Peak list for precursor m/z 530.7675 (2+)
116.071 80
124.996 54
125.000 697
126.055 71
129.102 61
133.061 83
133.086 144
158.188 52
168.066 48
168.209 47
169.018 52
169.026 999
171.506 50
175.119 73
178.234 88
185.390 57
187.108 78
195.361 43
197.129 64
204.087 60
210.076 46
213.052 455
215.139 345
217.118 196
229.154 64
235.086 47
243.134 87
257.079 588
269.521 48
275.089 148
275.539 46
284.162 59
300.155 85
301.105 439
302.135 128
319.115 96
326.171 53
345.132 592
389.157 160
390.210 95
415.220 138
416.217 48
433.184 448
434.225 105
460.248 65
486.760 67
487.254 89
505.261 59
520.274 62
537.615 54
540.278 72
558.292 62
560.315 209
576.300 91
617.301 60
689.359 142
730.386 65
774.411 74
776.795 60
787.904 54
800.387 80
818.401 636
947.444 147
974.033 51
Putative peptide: LEEEGLQSR - 99%
Mods: none | Monoisotopic mass: 1059.5197 Da | Mass error: +0.7 ppm | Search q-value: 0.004 | Species: Streptococcus pneumoniae | Measured neutral mass: 1059.520 Da | Termini: one end was not made by the enzyme | Order not shown by the fragments: G5-L6, Q7-S8
Assignments: y7 = 818.401 | a2 = 215.139 | y5 = 560.315 | y8 = 947.444 | y6 = 689.359 | y3 = 390.210 | b2 = 243.134 | y7-H2O = 800.387 | y1 = 175.119

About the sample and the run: The sample analysed here came from Streptococcus pneumoniae. Cells grown 18 h on Columbia blood agar, washed in PBS, immobilised in LPI flow cells, surface-shaved with trypsin 20 min, overnight digestion, desalted; nanoLC C18, 90 min gradient, Orbitrap DDA HCD, label-free quantification. Digestion enzyme: trypsin.